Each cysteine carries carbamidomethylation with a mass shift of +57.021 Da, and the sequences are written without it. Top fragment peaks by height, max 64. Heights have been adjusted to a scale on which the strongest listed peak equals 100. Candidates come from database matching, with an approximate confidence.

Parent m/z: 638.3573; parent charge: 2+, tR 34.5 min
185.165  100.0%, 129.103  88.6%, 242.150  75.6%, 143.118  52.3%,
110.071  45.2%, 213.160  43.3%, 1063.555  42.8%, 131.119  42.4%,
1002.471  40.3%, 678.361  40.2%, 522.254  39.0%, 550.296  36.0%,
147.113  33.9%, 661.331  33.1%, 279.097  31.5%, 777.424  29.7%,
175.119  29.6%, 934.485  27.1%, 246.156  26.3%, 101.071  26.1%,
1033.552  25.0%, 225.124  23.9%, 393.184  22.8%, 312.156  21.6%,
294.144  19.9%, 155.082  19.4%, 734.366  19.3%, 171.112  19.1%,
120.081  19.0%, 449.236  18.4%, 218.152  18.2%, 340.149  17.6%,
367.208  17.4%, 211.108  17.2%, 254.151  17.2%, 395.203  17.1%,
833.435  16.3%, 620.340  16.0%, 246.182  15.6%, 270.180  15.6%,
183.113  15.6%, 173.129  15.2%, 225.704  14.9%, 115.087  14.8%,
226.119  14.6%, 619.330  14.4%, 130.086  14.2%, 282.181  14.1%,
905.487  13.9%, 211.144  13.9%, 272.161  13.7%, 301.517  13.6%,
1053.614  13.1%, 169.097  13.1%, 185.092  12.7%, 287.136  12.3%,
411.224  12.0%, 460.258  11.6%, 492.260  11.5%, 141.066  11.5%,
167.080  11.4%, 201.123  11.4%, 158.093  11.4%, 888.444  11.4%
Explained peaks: 147.113 -> y1 +K | 218.152 -> y2 +A | 550.296 -> y5 +GFQ | 678.361 -> y6 +Q | 777.424 -> y7 +V | 905.487 -> y8 +Q | 1063.555 -> y10 +GT | 213.160 -> b2 +VL | 270.180 -> b3 +G | 129.103 -> y1-H2O | 130.086 -> y1-NH3 | 201.123 -> y2-NH3 | 661.331 -> y6-NH3 | 888.444 -> y8-NH3 | 185.165 -> a2 | 254.151 -> int. LGT-H2O | 272.161 -> int. LGT | 287.136 -> int. GTQ | 101.071 -> immonium Q | 120.081 -> immonium F
Hits:
  VLGTQVQGFQAK (secure)
PTMs: none
Precursor error: +1.4 ppm
Explained intensity: 39%
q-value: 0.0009
From protein: LytR C-terminal domain-containing protein (OGH68_17685, A0ABY6I8E5)
Protein positions: 152-163
Observed mass: 1274.700 Da
Order taken from the database: V1-L2, G8-Q10

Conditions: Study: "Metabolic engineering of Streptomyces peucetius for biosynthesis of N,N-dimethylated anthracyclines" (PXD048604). Species sampled: Streptomyces peucetius subsp. caesius. Proteolysis was carried out with trypsin. Setup: Q Exactive HF, HCD.